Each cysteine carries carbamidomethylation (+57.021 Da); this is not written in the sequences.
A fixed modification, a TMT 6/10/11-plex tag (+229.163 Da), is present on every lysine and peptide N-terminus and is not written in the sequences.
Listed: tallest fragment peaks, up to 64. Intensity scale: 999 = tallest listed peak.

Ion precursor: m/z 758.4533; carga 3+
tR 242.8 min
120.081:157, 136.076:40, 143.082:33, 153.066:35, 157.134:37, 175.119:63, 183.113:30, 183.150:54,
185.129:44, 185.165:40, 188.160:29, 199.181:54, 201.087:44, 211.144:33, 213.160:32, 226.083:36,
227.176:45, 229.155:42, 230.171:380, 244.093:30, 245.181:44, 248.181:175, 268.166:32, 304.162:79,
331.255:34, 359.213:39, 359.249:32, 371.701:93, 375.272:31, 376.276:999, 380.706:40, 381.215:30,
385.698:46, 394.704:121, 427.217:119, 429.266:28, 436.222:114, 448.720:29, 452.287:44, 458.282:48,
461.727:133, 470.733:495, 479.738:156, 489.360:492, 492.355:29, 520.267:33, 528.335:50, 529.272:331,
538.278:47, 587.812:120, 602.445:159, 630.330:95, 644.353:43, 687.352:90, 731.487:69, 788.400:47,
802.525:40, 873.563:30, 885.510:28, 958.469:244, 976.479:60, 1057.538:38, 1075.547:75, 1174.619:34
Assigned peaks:
y1	376.276
y2	489.360
y2^2	245.181
y3	602.445
y4	731.487
y5	802.525
y6	873.563
b1	359.213
b2	458.282
b4	630.330
b5	687.352
b6	788.400
b8	976.479
b9	1075.547
b10	1174.619
y1-NH3	359.249
b8-H2O	958.469
b9-H2O	1057.538
int AA	143.082
int LA-CO	157.134
int LA	185.129
int VI-CO	185.165
int IL-CO	199.181
int AE	201.087
int VI	213.160
int IL	227.176
tag ion	230.171
Proposed peptide: EVGDGTTSVVILAAELLK (prob. 99%)
Modified residues: only the fixed ones | Formula: C96[13C]8H179N21[15N]2O32 | Error: +3.7 ppm | Explained intensity: 52% | Bond coverage: 14 of 17 | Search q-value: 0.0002 | Measured neutral mass: 2272.338 Da | Order taken from the database: G3-D4, T7-S8

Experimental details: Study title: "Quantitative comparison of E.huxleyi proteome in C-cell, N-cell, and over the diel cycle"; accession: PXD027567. Source species: Emiliania huxleyi. Enzyme used for proteolysis: trypsin. Instrument: Q Exactive HF (fragmentation by HCD).